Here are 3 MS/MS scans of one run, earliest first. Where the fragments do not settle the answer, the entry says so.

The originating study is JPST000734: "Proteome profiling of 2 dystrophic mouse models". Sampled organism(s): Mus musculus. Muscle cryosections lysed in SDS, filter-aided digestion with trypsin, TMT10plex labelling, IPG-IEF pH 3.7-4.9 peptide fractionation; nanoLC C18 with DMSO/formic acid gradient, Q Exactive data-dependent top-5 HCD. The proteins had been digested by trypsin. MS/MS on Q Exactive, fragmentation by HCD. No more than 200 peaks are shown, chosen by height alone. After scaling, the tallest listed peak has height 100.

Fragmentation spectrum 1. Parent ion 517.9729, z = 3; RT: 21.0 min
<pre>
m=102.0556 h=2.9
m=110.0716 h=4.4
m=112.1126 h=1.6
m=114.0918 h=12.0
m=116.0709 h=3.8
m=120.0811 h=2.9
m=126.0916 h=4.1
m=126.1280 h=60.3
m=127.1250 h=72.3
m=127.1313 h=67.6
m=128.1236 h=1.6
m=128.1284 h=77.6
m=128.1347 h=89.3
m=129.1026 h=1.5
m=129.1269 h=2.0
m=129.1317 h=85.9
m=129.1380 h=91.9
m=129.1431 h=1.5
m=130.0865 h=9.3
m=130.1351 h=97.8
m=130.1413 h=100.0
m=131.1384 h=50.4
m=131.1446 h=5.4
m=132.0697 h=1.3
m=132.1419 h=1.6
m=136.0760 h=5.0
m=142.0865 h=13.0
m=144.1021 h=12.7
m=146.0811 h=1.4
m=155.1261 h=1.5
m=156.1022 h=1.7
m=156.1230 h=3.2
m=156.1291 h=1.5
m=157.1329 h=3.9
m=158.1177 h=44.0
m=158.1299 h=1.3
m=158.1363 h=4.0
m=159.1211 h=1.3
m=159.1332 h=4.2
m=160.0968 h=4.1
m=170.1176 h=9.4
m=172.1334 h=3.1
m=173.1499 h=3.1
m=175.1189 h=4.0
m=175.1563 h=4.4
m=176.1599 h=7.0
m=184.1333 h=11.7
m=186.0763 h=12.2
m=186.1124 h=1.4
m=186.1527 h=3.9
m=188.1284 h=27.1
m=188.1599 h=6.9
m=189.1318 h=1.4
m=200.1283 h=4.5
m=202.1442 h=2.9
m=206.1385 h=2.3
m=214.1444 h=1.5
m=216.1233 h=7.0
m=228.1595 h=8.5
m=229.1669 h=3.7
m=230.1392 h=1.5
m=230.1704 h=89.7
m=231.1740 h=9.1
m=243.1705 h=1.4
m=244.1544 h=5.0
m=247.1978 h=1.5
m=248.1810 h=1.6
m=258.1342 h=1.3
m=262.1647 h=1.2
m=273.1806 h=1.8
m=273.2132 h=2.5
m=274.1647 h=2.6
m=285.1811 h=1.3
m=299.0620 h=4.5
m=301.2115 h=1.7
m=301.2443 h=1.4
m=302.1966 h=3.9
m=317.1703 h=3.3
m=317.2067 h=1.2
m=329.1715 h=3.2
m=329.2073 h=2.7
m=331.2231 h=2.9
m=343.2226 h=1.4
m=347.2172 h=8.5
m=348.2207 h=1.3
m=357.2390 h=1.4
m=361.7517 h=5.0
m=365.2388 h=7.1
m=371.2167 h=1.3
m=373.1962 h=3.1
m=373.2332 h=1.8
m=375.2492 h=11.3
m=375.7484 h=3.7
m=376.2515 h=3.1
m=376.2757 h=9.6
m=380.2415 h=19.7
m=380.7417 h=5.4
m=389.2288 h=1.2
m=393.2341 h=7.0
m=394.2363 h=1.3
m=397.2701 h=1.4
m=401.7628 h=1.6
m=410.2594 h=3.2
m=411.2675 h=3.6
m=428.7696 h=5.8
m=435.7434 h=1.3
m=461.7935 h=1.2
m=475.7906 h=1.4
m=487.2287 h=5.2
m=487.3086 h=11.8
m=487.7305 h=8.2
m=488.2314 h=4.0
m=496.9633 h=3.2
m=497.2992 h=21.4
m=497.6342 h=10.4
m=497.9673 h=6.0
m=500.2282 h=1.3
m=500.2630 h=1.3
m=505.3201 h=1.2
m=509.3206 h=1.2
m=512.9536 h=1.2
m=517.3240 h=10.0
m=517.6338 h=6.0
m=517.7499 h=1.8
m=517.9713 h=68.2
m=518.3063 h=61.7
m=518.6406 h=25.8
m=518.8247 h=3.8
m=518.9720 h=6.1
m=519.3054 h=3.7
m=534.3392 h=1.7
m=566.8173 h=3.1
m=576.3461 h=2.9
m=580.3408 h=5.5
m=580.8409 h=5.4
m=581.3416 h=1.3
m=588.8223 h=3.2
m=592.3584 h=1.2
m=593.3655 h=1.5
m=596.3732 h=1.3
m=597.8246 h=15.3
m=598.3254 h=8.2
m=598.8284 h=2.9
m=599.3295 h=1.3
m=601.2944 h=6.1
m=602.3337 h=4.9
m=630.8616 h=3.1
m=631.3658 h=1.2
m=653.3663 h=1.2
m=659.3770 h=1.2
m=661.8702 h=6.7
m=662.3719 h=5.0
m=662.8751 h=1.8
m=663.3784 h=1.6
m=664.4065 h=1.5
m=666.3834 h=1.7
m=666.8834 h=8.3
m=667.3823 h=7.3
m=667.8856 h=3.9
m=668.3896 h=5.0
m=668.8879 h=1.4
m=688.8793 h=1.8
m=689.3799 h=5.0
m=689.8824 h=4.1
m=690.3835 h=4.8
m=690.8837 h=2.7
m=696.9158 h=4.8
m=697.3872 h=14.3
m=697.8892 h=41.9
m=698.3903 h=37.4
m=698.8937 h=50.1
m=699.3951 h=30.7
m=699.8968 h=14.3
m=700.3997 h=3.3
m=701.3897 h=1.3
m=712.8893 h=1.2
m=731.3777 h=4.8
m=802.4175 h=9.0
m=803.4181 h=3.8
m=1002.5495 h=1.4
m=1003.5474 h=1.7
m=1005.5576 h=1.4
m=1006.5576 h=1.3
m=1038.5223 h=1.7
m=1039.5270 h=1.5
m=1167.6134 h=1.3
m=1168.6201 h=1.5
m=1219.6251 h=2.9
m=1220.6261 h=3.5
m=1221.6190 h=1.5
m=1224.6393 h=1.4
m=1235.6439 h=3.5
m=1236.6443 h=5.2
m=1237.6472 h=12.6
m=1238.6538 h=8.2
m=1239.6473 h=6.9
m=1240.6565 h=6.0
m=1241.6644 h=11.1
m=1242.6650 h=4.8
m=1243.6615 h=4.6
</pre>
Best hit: [+229.1629]-YK[+229.1629]AEDE[-18.0106]K[+229.1629]
Probability correct: 30%
Next best: [+229.1629]-YK[+229.1629]AED[-18.0106]EK[+229.1629] - 10%
The doubt is over which residue is modified.
Peaks accounted for (best match): reporter ion = 130.1413, reporter ion = 130.1351, reporter ion = 129.1380, intact tag = 230.1704, reporter ion = 128.1347, reporter ion = 129.1317, reporter ion = 128.1284, reporter ion = 127.1250, precursor^3 = 517.9713, reporter ion = 127.1313, precursor^3 M+1 = 518.3063, reporter ion = 126.1280, reporter ion = 131.1384, precursor^3 M+2 = 518.6406, y2 = 487.3086, y1 = 376.2757, intact tag M+1 = 231.1740, y5 = 802.4175, a1 = 365.2388, b1 = 393.2341, precursor^3 M+3 = 518.9720, y6^2 = 580.3408, reporter ion = 131.1446, y6^2 M+1 = 580.8409, immonium Y = 136.0760, y2^2 = 244.1544, y3 = 602.3337, y4 = 731.3777, y5 M+1 = 803.4181, b3^2 = 411.2675, b6^2 = 588.8223, immonium E = 102.0556, reporter ion = 129.1269, reporter ion = 128.1236, reporter ion M+1 = 132.1419, reporter ion = 129.1431, b4^2 = 475.7906, b1 M+1 = 394.2363, y6^2 M+2 = 581.3416

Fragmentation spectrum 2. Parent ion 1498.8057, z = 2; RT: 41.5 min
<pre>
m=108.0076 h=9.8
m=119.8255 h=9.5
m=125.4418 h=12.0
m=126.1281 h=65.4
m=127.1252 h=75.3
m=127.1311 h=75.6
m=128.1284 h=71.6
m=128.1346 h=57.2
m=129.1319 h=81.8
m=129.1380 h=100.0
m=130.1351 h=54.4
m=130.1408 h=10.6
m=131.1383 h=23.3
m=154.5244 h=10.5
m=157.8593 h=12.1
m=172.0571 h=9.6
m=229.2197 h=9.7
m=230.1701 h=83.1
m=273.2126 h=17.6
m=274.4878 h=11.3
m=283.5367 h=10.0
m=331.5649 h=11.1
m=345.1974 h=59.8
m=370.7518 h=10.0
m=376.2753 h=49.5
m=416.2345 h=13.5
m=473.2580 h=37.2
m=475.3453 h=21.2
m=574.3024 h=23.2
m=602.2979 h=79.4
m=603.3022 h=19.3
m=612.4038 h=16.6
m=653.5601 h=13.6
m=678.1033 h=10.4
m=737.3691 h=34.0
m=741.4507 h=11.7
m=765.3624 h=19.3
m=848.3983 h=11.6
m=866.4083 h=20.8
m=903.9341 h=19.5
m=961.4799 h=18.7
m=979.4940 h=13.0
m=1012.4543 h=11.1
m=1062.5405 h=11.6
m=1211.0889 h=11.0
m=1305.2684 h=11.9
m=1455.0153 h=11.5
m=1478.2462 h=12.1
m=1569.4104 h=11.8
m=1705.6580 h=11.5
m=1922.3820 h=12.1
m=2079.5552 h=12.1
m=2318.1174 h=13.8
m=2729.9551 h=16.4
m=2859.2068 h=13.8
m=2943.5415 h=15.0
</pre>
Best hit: [+229.1629]-DAGEYTITATNPFGTK[+229.1629]EEHVK[+229.1629] as its M+1 isotope
Probability correct: 99%
Next best: -
Peaks accounted for: reporter ion = 129.1380, intact tag = 230.1701, reporter ion = 129.1319, b4 = 602.2979, reporter ion = 127.1311, reporter ion = 127.1252, reporter ion = 128.1284, reporter ion = 126.1281, b1 = 345.1974, reporter ion = 128.1346, reporter ion = 130.1351, y1 = 376.2753, b3 = 473.2580, a5 = 737.3691, reporter ion = 131.1383, a4 = 574.3024, y2 = 475.3453, b6 = 866.4083, b5 = 765.3624, b4 M+1 = 603.3022, b7-H2O = 961.4799, y3 = 612.4038, b2 = 416.2345, b7 = 979.4940, y4 = 741.4507, b6-H2O = 848.3983, b8-H2O = 1062.5405, reporter ion = 130.1408

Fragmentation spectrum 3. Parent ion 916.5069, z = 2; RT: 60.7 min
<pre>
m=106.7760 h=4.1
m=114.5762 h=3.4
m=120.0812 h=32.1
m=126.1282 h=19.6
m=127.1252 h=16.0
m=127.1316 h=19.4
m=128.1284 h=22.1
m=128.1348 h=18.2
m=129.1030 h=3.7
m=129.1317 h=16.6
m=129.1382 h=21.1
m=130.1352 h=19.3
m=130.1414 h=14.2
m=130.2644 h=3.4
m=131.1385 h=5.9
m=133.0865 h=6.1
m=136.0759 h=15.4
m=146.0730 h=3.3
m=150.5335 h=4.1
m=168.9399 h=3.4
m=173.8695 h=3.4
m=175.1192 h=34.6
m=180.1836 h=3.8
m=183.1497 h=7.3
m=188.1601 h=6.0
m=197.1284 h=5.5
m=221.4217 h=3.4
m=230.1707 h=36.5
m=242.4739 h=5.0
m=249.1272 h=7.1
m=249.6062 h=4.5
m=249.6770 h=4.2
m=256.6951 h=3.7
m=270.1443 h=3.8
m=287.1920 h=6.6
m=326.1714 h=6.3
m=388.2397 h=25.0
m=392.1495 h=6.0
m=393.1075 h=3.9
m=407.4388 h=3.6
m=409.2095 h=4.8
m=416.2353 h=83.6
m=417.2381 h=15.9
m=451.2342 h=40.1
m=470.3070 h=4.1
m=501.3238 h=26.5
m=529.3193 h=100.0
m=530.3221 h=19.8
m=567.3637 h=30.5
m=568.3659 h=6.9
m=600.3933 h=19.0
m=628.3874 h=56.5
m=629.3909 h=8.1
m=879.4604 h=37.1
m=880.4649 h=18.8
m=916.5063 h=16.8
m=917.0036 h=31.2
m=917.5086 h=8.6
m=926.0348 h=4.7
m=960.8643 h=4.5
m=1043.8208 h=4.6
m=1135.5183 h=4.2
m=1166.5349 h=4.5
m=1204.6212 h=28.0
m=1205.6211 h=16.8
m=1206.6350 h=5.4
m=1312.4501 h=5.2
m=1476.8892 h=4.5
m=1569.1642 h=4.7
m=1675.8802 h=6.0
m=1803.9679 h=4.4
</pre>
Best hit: [+229.1629]-GELVPLDTVLDM[+31.9898]LR
Probability correct: 90%
Next best: -
Peaks accounted for: b3 = 529.3193, b2 = 416.2353, b4 = 628.3874, y3 = 451.2342, y7 = 879.4604, intact tag = 230.1707, y1 = 175.1192, precursor^2 M+1 = 917.0036, y10 = 1204.6212, a3 = 501.3238, a2 = 388.2397, reporter ion = 128.1284, reporter ion = 129.1382, b3 M+1 = 530.3221, reporter ion = 126.1282, reporter ion = 127.1316, reporter ion = 130.1352, a4 = 600.3933, y7 M+1 = 880.4649, reporter ion = 128.1348, precursor^2 = 916.5063, y10 M+1 = 1205.6211, reporter ion = 129.1317, reporter ion = 127.1252, b2 M+1 = 417.2381, reporter ion = 130.1414, precursor^2 M+2 = 917.5086, b4 M+1 = 629.3909, b1 = 287.1920, PLD internal = 326.1714, LDM[+31.9898] internal = 392.1495, reporter ion = 131.1385, VP internal = 197.1284, y10 M+2 = 1206.6350